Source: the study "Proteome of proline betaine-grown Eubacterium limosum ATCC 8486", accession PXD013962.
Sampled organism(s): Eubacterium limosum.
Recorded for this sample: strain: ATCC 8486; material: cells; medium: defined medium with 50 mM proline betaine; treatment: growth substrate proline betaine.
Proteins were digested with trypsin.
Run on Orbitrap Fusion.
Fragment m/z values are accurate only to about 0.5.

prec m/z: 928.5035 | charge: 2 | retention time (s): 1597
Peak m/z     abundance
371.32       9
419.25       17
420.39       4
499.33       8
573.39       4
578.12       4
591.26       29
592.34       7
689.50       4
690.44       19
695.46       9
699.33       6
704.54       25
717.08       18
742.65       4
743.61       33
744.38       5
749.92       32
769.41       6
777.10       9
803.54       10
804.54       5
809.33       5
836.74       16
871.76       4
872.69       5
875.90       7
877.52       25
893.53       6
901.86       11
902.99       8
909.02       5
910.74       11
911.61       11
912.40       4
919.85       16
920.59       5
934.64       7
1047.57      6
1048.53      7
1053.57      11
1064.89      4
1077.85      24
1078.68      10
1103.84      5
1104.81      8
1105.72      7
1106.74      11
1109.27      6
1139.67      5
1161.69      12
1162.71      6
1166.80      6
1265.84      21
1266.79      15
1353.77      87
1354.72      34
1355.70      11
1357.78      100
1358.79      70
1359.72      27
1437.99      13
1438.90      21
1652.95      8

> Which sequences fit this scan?
1. LAGEKPVNIMLVGDSGAGK - 99%

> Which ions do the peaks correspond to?
419.25: y5+; 591.26: y7+; 690.44: y8+; 803.54: y9+; 934.64: y10+; 1047.57: y11+; 1161.69: y12+; 1357.78: y14+; 743.61: y15++; 836.74: y17++; 371.32: b4+; 499.33: b5+; 695.46: b7+; 1053.57: b10+; 1166.80: b11+; 1265.84: b12+; 1437.99: b14+; 1652.95: b17+; 573.39: y7-H2O+; 919.85: parent-H2O++; 420.39: y5+ isotope; 592.34: y7+ isotope; 804.54: y9+ isotope; 1162.71: y12+ isotope; 1266.79: b12+ isotope; 1358.79: y14+ isotope

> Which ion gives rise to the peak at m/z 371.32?
m/z 371.32 is identified as b4+, representing the first 4 residues (LAGE), charge 1+.

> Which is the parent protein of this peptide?
Phosphoenolpyruvate carboxykinase (PTZ04_14335, A0ABT5UR66), residues 363 to 381 (other genes whose proteins hold it: 2).

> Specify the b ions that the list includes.
b4, b5, b7, b10, b11, b12, b14 and b17.

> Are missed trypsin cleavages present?
Zero missed sites.